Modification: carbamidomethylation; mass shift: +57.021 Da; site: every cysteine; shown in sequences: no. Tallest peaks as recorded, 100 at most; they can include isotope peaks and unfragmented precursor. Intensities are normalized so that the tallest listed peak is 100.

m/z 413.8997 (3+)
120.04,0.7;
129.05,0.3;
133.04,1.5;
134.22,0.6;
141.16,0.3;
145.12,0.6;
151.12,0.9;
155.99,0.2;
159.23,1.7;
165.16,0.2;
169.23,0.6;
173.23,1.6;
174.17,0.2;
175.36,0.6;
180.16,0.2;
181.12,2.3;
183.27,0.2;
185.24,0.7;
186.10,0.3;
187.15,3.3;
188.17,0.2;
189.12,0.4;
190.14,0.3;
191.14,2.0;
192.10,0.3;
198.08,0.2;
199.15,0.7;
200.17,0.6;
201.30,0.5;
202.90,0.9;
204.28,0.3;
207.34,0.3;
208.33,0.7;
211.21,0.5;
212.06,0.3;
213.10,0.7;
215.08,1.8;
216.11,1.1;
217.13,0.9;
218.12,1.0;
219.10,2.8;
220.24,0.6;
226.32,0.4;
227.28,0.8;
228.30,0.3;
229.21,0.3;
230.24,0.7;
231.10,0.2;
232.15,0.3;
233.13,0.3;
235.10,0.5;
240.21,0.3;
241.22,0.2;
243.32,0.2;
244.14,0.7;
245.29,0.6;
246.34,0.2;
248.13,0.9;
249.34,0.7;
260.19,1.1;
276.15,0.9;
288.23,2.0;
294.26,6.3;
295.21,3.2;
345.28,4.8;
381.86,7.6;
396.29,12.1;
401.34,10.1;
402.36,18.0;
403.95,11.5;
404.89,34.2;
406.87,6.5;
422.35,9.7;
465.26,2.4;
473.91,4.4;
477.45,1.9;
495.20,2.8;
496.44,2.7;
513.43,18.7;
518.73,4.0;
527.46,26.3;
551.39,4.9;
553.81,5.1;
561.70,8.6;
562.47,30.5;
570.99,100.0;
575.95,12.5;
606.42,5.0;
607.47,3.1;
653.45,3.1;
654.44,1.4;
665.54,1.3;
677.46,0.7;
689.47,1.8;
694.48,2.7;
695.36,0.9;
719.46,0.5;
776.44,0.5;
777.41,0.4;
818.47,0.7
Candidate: VSR(+6)PENEQLR(+6) [99%]
Modified residues: a heavy SILAC label on R3 and a heavy SILAC label on R10; Molecular formula: C38[13C]12H86N18O18; Precursor mass error: +0.2 ppm; Bonds covered: 7 of 9; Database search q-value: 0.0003; Order taken from the database: R3-E5
Ion assignments: 181.12: y(1); 294.26: y(2); 422.35: y(3); 551.39: y(4); 527.46: y(8)^2+; 570.99: y(9)^2+; 187.15: b(2); 288.23: b(5)^2+; 345.28: b(6)^2+; 473.91: b(8)^2+

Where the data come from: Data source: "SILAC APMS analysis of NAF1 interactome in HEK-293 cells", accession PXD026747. The analysed material came from Homo sapiens. The sample: strain: Flp-In T-REx 293; material: cells; time: 3 h induction. Enzymatic digestion was performed using trypsin. The instrument used was LTQ Orbitrap Elite. MS2 resolution: low (0.5 m/z tolerance).